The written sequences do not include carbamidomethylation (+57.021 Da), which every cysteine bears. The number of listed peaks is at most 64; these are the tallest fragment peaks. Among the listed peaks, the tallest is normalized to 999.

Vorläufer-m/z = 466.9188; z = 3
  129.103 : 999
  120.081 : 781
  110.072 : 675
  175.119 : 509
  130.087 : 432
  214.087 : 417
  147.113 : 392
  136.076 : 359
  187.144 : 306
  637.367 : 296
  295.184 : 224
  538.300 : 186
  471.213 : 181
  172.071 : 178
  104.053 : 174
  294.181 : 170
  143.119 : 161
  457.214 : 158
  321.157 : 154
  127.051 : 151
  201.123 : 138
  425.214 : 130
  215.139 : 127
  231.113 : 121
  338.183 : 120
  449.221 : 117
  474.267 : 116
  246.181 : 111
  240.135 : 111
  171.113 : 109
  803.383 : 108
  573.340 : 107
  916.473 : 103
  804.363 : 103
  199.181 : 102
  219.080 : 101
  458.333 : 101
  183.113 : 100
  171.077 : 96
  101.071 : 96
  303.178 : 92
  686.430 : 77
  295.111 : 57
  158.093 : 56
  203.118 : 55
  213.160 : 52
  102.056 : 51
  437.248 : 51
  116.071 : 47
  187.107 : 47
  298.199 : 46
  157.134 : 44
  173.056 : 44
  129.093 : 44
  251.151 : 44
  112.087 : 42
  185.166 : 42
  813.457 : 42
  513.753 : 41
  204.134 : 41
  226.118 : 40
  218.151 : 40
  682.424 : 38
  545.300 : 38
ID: GDDKGLMSHLVVK, probability 99%
Mods: none | Theoretical neutral mass: 1397.7337 Da | Intensity explained: 34% | Source protein: Thioredoxin reductase (cys-9, P51978) | Location: 216-228 | Protein's organism: Neurospora crassa | Stretches of unproven order: G1-D2, D3-L6, L10-V11
Fragment annotation:
mz,ion
147.113,y_1
246.181,y_2
458.333,y_4
298.199,y_5^2
682.424,y_6
813.457,y_7
173.056,b_2
804.363,b_8
471.213,b_9^2
129.103,y_1-H2O
130.087,y_1-NH3
338.183,internal-SHL
437.248,internal-SHLV
104.053,immonium M
110.072,immonium H

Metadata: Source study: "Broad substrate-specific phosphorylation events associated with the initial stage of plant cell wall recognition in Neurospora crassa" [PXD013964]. Taxonomy: Neurospora crassa. Sample details: strain: FGSC 2489; genotype: wild type; medium: Vogel's salts, pre-grown on 2% sucrose; treatment: D-xylose; dose: 2 mM; time: 2 minute. The proteins had been digested by trypsin. What were the spectra measured on? Q Exactive.